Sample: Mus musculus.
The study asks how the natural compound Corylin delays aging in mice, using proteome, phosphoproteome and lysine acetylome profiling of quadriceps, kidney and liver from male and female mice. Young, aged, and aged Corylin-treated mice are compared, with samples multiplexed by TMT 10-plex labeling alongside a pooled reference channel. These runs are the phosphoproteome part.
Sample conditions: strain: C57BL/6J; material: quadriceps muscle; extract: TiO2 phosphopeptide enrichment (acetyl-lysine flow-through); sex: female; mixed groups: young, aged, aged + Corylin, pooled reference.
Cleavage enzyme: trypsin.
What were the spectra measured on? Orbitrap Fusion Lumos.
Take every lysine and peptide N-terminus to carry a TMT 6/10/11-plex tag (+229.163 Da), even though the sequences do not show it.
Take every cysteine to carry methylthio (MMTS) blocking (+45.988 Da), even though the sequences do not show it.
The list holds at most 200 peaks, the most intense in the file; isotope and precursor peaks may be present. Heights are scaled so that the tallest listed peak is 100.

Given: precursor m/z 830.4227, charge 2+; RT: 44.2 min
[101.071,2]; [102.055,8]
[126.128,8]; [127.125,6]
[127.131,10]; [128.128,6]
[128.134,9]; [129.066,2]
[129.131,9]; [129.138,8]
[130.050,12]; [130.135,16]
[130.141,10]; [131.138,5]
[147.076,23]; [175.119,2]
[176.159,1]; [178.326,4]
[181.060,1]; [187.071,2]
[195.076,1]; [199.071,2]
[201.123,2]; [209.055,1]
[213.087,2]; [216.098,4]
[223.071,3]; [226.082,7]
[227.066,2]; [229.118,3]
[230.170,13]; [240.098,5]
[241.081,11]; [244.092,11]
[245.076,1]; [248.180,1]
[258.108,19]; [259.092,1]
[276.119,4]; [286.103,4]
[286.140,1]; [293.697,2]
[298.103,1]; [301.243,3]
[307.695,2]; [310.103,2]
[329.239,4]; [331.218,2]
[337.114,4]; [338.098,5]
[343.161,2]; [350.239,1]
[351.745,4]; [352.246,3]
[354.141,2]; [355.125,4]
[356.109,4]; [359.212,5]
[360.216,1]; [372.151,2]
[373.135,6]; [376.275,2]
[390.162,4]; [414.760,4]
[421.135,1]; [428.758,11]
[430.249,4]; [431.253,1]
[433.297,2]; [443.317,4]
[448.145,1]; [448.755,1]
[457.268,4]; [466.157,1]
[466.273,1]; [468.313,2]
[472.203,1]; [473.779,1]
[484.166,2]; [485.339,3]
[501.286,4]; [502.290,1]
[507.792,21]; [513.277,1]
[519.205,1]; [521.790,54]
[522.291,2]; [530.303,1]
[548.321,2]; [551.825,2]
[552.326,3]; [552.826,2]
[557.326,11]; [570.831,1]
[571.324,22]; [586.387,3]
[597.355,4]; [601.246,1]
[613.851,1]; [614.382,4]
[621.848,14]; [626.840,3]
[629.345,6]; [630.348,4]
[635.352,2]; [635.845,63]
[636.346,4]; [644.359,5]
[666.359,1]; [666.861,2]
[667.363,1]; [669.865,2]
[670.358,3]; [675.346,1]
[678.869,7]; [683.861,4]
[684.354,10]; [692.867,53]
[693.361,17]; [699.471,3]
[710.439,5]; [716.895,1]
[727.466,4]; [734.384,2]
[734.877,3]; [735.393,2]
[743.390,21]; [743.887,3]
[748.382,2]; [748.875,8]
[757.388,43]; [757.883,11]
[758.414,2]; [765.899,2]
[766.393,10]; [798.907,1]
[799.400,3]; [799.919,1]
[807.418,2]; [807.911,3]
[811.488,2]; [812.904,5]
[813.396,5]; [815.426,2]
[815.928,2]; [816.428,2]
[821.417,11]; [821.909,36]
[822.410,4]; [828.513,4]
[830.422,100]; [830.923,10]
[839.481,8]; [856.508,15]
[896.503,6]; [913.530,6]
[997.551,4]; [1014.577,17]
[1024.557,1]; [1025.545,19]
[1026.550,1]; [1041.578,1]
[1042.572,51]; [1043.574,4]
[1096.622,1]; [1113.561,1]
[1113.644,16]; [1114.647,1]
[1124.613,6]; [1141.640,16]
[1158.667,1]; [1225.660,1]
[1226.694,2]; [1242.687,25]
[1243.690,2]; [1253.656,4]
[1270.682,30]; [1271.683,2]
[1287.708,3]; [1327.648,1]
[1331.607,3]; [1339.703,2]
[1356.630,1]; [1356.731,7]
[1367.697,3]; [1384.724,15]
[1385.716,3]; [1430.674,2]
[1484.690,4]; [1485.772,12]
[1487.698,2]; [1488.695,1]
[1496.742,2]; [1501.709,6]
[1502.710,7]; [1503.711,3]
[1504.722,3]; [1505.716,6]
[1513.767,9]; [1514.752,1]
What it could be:
  VRELEGEVENEQ 99%
PTMs: only the fixed ones
Elemental formula: C66[13C]4H115N18[15N]O27
Calculated monoisotopic mass: 1658.8314 Da
Mass error: -0.4 ppm
Bonds covered: 11 of 11
Precursor neutral mass: 1658.831 Da
Cleavage: one end was not made by the enzyme
Peak identities: imm(Q) = 101.07 | imm(E) = 102.06 | reporter = 126.13 | reporter = 127.13 | reporter = 127.13 | reporter = 128.13 | reporter = 128.13 | y1-H2O = 129.07 | reporter = 129.13 | reporter = 129.14 | reporter = 130.14 | reporter = 130.14 | reporter = 131.14 | y1 = 147.08 | int. EG = 187.07 | int. EV-CO = 201.12 | int. EN-CO = 216.10 | int. EN-H2O = 226.08 | int. EV = 229.12 | cleaved tag = 230.17 | int. EN = 244.09 | y2-H2O = 258.11 | y2-NH3 = 259.09 | y2 = 276.12 | int. GEV = 286.14 | a1 = 301.24 | b1 = 329.24 | int. VEN = 343.16 | y3-H2O = 372.15 | y3-NH3 = 373.14 | y3 = 390.16 | b6-NH3++ = 448.76 | b6++ = 457.27 | b2-NH3 = 468.31 | int. EVEN = 472.20 | b2 = 485.34 | b7-NH3++ = 513.28 | y4 = 519.21 | b7++ = 521.79 | b7++ iso1 = 522.29 | b8++ = 571.32 | a3 = 586.39 | b3-NH3 = 597.36 | y5-NH3 = 601.25 | b3 = 614.38 | b9-H2O++ = 626.84 | b9++ = 635.85 | b9++ iso1 = 636.35 | b10-H2O++ = 683.86 | b10-NH3++ = 684.35 | b10++ = 692.87 | a4 = 699.47 | b4-NH3 = 710.44 | b4 = 727.47 | b11-H2O++ = 748.38 | b11-NH3++ = 748.88 | b11++ = 757.39 | b11++ iso1 = 757.88 | precursor-H2O++ = 821.42 | precursor-NH3++ = 821.91 | precursor-NH3++ iso1 = 822.41 | a5 = 828.51 | precursor++ = 830.42 | precursor++ iso1 = 830.92 | b5-NH3 = 839.48 | b5 = 856.51 | b6-NH3 = 896.50 | b6 = 913.53 | a7 = 1014.58 | b7-H2O = 1024.56 | b7-NH3 = 1025.55 | b7-NH3 iso1 = 1026.55 | b7 = 1042.57 | b7 iso1 = 1043.57 | a8 = 1113.64 | a8 iso1 = 1114.65 | b8-NH3 = 1124.61 | b8 = 1141.64 | a9 = 1242.69 | a9 iso1 = 1243.69 | b9-NH3 = 1253.66 | b9 = 1270.68 | b9 iso1 = 1271.68 | y11 = 1331.61 | a10 = 1356.73 | b10-NH3 = 1367.70 | b10 = 1384.72 | b10 iso1 = 1385.72 | a11 = 1485.77 | b11-NH3 = 1496.74 | b11 = 1513.77